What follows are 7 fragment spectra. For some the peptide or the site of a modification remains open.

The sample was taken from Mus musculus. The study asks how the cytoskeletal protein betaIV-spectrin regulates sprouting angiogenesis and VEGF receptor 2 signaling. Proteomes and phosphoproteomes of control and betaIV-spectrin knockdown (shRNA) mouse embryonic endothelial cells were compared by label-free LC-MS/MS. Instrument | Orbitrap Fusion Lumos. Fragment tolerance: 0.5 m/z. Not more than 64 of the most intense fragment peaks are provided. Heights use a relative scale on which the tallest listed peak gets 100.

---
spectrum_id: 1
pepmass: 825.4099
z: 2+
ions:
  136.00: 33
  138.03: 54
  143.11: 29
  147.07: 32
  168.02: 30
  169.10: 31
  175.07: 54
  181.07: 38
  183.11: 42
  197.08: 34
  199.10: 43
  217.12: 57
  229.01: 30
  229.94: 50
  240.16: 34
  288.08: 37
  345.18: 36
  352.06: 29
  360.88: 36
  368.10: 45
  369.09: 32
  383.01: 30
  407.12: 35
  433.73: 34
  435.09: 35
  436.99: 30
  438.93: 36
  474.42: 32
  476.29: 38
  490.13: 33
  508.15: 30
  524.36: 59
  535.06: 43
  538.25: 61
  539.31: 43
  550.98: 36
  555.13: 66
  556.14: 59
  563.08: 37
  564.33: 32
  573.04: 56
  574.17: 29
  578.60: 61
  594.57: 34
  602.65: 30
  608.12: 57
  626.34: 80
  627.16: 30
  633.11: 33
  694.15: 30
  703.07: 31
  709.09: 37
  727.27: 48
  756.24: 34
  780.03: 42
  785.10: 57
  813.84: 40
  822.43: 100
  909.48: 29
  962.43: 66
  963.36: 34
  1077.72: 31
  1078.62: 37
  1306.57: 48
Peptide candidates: not identified
Measured neutral mass: 1648.805 Da

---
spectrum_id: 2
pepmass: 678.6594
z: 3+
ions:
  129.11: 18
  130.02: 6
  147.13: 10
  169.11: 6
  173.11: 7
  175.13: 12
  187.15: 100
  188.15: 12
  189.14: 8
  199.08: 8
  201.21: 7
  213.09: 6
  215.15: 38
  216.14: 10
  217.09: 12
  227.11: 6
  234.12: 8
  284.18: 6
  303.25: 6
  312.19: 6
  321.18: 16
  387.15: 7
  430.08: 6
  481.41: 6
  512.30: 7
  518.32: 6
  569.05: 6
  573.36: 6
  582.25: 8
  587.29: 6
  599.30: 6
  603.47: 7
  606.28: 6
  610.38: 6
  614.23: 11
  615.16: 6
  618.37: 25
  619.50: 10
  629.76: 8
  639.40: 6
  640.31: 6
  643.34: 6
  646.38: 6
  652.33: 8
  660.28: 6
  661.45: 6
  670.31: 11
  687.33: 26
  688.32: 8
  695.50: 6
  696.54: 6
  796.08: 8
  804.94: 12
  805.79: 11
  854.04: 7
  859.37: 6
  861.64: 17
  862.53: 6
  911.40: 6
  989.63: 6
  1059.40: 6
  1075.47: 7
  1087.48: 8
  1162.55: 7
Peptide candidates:
1. TLLSETSSQSSKS(ph)PSLSSK (fair, 80%)
2. TLLSETSSQSS(ph)KSPSLSSK (speculative, 10%)
3. TLLSETSSQS(ph)SKSPSLSSK (speculative, 5%)
Same sequence; the site is what is uncertain.
Measured neutral mass: 2032.956 Da
Peaks accounted for for the first candidate: y1-H2O = 129.11 | y1 = 147.13 | a2 = 187.15 | b2 = 215.15 | y2-NH3 = 217.09 | y2 = 234.12 | y3-H2O = 303.25 | y3 = 321.18 | y11-H2O²⁺ = 599.30 | y6 = 618.37 | y6 iso1 = 619.50 | y13-H3PO4²⁺ = 646.38 | y7-H3PO4 = 687.33 | y7-H3PO4 iso1 = 688.32 | y13²⁺ = 695.50 | y16-H3PO4²⁺ = 804.94 | y16²⁺ = 854.04 | y17-H3PO4²⁺ = 861.64 | y10-H3PO4 = 989.63 | y10 = 1087.48

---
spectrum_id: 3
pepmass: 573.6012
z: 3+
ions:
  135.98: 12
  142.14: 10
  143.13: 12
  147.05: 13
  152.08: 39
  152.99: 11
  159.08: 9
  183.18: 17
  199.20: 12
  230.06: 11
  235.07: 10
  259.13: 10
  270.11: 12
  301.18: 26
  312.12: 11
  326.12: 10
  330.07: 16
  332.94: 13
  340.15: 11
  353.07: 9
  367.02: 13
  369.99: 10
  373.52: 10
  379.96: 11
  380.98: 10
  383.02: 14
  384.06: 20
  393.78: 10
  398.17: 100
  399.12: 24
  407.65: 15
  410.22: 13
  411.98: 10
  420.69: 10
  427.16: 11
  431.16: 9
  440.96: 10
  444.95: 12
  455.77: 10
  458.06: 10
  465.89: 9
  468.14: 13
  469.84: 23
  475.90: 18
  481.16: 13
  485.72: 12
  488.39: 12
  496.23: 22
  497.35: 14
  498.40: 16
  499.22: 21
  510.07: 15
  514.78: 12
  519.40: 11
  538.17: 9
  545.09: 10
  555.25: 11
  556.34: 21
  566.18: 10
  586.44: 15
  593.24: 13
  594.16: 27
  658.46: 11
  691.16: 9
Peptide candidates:
1. TDS(ph)PLPLEEASTPPGK (fair, 70%)
2. T(ph)DSPLPLEEASTPPGK (speculative, 30%)
Same sequence; the site is what is uncertain.
Measured neutral mass: 1717.782 Da
Peaks accounted for for the first candidate: y1 = 147.05 | y3 = 301.18 | b3 = 384.06 | y8²⁺ = 393.78 | y4 = 398.17 | y4 iso1 = 399.12 | b5-H3PO4 = 496.23 | y5 = 499.22 | y10²⁺ = 514.78 | b6-H3PO4 = 593.24 | b5 = 594.16 | b6 = 691.16

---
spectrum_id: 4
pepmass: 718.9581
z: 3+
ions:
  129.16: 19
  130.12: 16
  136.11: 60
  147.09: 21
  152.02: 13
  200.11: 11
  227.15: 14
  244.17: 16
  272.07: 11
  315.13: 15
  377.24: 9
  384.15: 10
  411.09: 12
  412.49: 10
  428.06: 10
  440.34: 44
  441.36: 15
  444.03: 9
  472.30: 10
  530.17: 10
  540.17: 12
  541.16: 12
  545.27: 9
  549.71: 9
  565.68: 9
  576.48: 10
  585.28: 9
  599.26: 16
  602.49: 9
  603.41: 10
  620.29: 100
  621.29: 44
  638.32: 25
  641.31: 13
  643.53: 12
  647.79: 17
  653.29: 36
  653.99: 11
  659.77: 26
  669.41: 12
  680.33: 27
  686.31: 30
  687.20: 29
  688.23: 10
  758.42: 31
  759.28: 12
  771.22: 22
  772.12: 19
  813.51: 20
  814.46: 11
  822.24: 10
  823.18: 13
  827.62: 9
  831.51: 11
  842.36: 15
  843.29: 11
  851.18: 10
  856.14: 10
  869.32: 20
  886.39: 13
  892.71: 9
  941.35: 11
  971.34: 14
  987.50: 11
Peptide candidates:
1. EREDS(ph)GDAETQAFRS(ph)PAK with an M+1 precursor (firm, 98%)
Elemental formula: C81H130N26O39P2
Measured neutral mass: 2153.852 Da (M+1 peak)
Peaks accounted for: y1 = 147.09 | y2-H2O = 200.11 | y3 = 315.13 | y4-H3PO4 = 384.15 | b4 = 530.17 | y5-H2O = 620.29 | y5-H2O iso1 = 621.29 | y5 = 638.32 | y11²⁺ = 643.53 | parent-H3PO4³⁺ = 686.31 | y7-H3PO4 = 758.42 | y7-H3PO4 iso1 = 759.28 | b7-H3PO4 = 771.22 | b8-H3PO4 = 842.36 | b7-H2O = 851.18 | b7 = 869.32 | b9-H3PO4 = 971.34 | y9-H3PO4 = 987.50

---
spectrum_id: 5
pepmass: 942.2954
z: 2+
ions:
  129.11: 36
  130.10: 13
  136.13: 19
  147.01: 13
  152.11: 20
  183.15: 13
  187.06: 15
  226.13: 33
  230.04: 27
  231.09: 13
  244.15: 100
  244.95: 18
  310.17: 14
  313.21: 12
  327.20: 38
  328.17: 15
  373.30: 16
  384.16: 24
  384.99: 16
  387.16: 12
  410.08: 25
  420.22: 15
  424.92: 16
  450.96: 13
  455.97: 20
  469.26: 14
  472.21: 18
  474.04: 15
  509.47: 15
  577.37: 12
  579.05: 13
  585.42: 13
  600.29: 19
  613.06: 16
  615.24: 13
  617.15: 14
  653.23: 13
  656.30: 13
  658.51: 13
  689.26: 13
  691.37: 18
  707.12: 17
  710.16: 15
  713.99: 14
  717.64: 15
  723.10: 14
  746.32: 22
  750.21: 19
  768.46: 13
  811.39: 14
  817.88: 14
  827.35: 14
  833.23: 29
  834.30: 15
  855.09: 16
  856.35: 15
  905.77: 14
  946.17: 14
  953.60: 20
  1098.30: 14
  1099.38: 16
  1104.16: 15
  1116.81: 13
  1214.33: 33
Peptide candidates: unidentified
Measured neutral mass: 1882.576 Da

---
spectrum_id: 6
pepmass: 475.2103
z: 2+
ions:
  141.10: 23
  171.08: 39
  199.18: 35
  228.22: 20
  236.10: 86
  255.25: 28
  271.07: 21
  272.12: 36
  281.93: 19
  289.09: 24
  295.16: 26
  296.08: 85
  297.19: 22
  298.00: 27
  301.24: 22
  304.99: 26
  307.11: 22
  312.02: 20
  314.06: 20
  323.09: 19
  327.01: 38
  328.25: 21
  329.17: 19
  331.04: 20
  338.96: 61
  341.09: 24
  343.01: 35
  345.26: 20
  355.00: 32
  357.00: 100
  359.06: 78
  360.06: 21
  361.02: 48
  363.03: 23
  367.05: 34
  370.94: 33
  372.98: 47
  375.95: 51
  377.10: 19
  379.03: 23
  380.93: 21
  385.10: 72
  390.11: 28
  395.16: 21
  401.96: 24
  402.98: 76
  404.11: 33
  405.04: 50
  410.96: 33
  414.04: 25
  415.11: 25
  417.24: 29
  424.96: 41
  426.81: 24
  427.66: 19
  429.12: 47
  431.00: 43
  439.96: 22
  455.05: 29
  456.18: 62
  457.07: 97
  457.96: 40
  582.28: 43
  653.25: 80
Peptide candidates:
1. TPAGS(ph)PSPR (good, 95%)
Elemental formula: C36H61N12O16P
Measured neutral mass: 948.406 Da
Peaks accounted for: a2 = 171.08 | b2 = 199.18 | y2 = 272.12 | y5²⁺ = 312.02 | b4 = 327.01 | y3-H2O or y6²⁺ = 341.09 | y3 = 359.06 | y3 iso1 = 360.06 | y4 = 456.18 | y6-H3PO4 = 582.28 | y7-H3PO4 = 653.25

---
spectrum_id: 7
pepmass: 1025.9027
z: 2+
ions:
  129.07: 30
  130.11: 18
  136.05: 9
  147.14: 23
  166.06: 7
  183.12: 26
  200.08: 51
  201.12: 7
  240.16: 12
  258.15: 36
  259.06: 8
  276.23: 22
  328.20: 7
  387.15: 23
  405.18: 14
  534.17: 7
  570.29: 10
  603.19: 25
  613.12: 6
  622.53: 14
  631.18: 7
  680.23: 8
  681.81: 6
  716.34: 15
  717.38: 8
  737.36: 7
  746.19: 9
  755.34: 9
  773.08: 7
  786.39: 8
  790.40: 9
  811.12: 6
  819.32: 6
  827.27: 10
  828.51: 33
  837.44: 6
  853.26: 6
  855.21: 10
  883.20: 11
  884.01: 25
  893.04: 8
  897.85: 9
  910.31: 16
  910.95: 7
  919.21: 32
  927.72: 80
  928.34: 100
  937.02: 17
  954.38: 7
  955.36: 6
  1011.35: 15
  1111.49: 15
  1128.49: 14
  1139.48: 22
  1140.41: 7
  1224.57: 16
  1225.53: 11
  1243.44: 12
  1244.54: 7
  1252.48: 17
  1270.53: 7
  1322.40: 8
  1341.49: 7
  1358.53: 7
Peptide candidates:
1. AQIS(ph)DDDRQQLS(ph)EEEK (firm, 99%)
Elemental formula: C75H125N23O40P2
Measured neutral mass: 2049.791 Da
Peaks accounted for: y1-H2O = 129.07 | y1 = 147.14 | b2-NH3 = 183.12 | b2 = 200.08 | y2-H2O = 258.15 | y2 = 276.23 | y3-H2O = 387.15 | y3 = 405.18 | y4 = 534.17 | b10-H3PO4²⁺ = 570.29 | y5-H3PO4 = 603.19 | y10-H3PO4²⁺ = 622.53 | y6-H3PO4 = 716.34 | y6-H3PO4 iso1 = 717.38 | y12-H3PO4²⁺ = 737.36 | y12²⁺ = 786.39 | b8-H3PO4 = 883.20 | b9-H3PO4 = 1011.35 | y9-H3PO4 = 1128.49 | b10-H3PO4 = 1139.48 | b10-H3PO4 iso1 = 1140.41 | y10-H3PO4 = 1243.44 | y10-H3PO4 iso1 = 1244.54 | b11-H3PO4 = 1252.48 | y10 = 1341.49 | y11-H3PO4 = 1358.53